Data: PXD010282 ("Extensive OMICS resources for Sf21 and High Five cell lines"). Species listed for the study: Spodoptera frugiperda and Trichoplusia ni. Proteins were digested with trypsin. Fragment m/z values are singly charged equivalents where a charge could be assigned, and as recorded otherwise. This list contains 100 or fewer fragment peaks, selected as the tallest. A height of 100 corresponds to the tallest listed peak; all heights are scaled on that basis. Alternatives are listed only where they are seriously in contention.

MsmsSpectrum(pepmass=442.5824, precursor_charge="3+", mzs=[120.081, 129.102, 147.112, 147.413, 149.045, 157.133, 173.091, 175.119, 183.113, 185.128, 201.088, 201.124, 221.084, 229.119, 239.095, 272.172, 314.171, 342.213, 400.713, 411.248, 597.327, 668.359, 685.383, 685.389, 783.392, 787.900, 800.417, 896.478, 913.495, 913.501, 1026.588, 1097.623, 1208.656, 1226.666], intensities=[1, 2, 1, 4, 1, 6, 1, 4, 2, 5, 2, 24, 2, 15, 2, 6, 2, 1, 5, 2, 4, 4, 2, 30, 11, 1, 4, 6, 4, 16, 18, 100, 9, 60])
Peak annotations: {"175.119": "y1", "272.172": "y2", "685.389": "y5", "800.417": "y6", "400.713": "y6^2+", "913.501": "y7", "1026.588": "y8", "1097.623": "y9", "1226.666": "y10", "229.119": "b2", "411.248": "y3-17", "597.327": "y4-17", "668.359": "y5-17", "783.392": "y6-17", "896.478": "y7-17", "1208.656": "y10-18", "201.124": "a2", "157.133": "internal AL-28", "173.091": "internal EA-28", "185.128": "internal AL", "201.088": "internal EA", "314.171": "internal EAL"}
Best hit: VEALLDAWRPR
Confidence in the match: 0.99
Other candidates: nothing close
PTMs: none; Chemical formula: C60H96N18O16; Calculated mass: 1324.7252 Da; Error: +0.2 ppm; Share of listed intensity explained: 93%; Bond coverage: 8 of 10; Observed mass: 1324.725 Da; Stretches of unproven order: A7-R9